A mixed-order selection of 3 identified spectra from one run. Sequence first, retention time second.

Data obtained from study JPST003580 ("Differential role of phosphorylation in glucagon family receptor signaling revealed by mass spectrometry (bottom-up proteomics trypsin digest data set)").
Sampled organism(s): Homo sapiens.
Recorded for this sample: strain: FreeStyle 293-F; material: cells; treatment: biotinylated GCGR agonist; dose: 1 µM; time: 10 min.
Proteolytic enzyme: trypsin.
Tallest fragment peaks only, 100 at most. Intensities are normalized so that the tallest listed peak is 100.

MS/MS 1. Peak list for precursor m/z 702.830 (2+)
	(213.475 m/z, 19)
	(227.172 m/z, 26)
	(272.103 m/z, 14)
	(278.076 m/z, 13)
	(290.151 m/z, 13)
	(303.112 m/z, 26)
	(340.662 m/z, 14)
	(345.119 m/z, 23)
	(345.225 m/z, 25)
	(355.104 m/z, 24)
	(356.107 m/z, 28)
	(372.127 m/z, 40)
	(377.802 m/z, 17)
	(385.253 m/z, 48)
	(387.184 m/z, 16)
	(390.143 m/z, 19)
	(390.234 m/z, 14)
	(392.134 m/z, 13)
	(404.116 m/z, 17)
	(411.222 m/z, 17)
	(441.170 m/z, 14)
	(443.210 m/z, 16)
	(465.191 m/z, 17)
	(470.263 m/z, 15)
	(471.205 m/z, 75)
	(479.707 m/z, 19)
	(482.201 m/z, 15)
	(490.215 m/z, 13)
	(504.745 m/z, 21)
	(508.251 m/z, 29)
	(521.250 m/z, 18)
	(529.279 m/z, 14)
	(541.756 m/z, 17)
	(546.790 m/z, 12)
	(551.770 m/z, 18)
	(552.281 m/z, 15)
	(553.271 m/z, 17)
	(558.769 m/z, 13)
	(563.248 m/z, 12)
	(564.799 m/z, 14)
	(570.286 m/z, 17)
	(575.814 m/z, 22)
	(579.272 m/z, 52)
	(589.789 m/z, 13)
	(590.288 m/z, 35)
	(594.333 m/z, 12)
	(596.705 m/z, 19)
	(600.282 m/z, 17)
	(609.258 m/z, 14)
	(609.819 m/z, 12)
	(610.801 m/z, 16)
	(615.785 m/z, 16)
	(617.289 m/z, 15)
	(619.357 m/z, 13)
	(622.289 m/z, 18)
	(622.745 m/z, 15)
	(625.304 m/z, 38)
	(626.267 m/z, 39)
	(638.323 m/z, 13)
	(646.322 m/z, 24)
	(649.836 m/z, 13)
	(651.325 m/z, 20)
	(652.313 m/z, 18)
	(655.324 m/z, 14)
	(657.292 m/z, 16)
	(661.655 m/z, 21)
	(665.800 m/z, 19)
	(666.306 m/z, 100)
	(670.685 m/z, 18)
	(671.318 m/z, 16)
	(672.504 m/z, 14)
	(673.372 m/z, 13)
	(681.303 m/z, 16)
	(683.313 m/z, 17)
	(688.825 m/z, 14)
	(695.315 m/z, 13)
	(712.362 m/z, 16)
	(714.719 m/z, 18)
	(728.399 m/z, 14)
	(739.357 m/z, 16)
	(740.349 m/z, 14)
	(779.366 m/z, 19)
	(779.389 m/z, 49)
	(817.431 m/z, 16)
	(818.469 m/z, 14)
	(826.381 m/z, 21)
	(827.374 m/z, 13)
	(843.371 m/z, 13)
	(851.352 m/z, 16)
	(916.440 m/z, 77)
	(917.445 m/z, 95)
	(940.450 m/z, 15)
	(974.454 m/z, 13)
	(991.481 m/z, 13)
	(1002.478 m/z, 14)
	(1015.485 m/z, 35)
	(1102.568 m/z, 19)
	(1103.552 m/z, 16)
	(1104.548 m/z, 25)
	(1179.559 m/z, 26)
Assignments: 303.112 = b2+ | 345.119 = int. SPC(cam) | 372.127 = b3-H2O+ | 390.143 = b3+ | 465.191 = y3-NH3+ | 471.205 = b4-H2O+ | 508.251 = y8++ | 551.770 = y9++ | 579.272 = y4+ | 615.785 = b10++ | 617.289 = y10++ | 626.267 = b5+ | 666.306 = y5+ | 739.357 = b6+ | 779.389 = y6+ | 826.381 = b7+ | 916.440 = y7+ | 1102.568 = y9+
Proposed peptide: (cam)-NMSVHLSPC(cam)FR
How sure: 90%
RT (min): 43.3

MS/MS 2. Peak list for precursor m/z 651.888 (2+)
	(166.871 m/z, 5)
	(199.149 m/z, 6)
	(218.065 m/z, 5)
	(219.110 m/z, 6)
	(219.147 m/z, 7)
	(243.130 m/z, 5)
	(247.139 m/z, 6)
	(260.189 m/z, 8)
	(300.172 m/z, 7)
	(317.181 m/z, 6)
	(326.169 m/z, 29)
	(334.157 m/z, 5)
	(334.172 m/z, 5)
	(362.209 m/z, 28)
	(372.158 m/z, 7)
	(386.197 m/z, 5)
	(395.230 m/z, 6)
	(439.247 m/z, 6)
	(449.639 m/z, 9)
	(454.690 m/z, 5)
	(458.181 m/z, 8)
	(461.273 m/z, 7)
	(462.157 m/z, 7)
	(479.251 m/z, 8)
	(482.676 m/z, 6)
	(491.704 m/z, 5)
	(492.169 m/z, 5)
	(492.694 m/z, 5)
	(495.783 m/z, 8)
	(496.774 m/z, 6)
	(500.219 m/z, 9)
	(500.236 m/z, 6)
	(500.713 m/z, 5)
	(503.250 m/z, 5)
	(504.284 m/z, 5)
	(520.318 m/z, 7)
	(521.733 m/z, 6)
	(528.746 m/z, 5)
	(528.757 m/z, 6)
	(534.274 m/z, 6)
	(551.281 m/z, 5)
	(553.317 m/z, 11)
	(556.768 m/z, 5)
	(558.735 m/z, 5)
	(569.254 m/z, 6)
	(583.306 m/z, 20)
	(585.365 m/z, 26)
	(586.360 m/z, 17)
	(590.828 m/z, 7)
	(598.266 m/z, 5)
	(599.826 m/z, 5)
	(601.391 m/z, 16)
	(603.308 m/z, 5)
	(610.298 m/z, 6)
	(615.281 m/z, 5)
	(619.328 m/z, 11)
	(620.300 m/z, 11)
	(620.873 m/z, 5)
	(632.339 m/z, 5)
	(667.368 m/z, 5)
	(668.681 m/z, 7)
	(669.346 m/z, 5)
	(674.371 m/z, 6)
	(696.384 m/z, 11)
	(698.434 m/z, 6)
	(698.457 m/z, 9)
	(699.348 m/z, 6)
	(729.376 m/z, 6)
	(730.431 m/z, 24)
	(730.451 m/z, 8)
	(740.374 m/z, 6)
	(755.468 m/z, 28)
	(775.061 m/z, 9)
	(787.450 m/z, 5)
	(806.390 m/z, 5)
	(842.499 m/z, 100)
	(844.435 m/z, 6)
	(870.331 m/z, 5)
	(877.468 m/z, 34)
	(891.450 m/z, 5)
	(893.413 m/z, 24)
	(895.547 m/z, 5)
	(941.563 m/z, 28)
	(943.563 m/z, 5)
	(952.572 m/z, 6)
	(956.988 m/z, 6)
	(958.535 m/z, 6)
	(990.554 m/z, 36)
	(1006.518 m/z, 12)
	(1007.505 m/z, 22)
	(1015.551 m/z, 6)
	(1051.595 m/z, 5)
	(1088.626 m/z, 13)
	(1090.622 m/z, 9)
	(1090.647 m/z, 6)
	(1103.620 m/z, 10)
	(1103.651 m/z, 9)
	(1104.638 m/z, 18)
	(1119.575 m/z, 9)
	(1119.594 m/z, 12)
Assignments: 326.169 = int. PLD | 362.209 = b3+ | 461.273 = b4+ | 585.365 = y5+ | 698.434 = y6+ | 755.468 = y7+ | 842.499 = y8+ | 941.563 = y9+ | 1088.626 = y10+
Proposed peptide: TLFVSGLPLDIK
How sure: 99%
RT (min): 67.2

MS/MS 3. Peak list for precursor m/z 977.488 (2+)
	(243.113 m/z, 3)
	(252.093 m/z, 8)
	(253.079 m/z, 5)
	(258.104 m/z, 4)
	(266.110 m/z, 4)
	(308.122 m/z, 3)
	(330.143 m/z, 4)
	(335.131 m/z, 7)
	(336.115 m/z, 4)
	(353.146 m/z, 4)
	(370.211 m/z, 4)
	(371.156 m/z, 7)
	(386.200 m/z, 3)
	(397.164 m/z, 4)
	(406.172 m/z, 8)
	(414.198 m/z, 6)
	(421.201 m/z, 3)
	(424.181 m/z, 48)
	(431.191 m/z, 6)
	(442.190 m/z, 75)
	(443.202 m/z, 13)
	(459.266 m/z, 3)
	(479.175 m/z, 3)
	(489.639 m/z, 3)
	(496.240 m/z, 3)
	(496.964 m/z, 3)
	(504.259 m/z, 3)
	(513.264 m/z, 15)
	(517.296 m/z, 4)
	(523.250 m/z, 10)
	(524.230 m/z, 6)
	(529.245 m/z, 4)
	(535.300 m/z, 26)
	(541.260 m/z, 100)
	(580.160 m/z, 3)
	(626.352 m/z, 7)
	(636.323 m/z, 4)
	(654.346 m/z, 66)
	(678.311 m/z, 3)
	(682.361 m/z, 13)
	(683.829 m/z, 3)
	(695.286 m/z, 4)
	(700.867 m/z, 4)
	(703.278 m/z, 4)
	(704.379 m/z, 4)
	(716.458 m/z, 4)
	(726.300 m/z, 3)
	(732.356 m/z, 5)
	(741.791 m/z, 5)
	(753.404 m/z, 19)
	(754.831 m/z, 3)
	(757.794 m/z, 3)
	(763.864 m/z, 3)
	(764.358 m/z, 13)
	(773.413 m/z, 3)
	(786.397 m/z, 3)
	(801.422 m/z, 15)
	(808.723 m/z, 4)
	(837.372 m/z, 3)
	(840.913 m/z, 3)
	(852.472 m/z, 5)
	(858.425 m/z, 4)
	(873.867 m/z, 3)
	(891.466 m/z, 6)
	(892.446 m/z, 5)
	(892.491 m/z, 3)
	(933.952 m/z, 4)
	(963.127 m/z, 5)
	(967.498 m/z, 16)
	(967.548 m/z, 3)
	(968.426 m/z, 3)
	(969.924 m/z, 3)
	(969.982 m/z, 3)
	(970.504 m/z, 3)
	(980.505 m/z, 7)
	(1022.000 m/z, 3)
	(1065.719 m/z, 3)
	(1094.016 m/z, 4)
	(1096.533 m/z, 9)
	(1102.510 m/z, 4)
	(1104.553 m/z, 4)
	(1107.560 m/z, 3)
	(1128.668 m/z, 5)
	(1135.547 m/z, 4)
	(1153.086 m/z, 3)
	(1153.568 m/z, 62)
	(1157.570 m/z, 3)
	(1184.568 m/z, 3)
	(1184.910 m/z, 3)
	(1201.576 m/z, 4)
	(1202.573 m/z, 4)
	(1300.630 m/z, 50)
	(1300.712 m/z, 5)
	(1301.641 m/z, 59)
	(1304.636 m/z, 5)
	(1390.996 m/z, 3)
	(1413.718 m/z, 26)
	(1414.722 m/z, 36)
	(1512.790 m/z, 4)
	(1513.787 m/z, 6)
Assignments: 252.093 = b2-H2O+ | 353.146 = b3-H2O+ | 371.156 = b3+ | 414.198 = a4+ | 424.181 = b4-H2O+ | 442.190 = b4+ | 513.264 = a5+ | 523.250 = b5-H2O+ | 535.300 = y5+ | 541.260 = b5+ | 626.352 = a6+ | 654.346 = b6+ | 682.361 = y6+ | 753.404 = y7+ | 801.422 = b7+ | 852.472 = y8+ | 858.425 = b8+ | 891.466 = y17++ | 967.498 = y9+ | 1096.533 = y10+ | 1102.510 = b10+ | 1135.547 = y11-H2O+ | 1153.568 = y11+ | 1201.576 = b11+ | 1202.573 = b11+ isotope | 1300.630 = y12+ | 1301.641 = y12+ isotope | 1413.718 = y13+ | 1414.722 = y13+ isotope | 1512.790 = y14+ | 1513.787 = y14+ isotope
Proposed peptide: (cam)-DPTAVIFGEDVAFGGVFR
How sure: 85%
RT (min): 73.0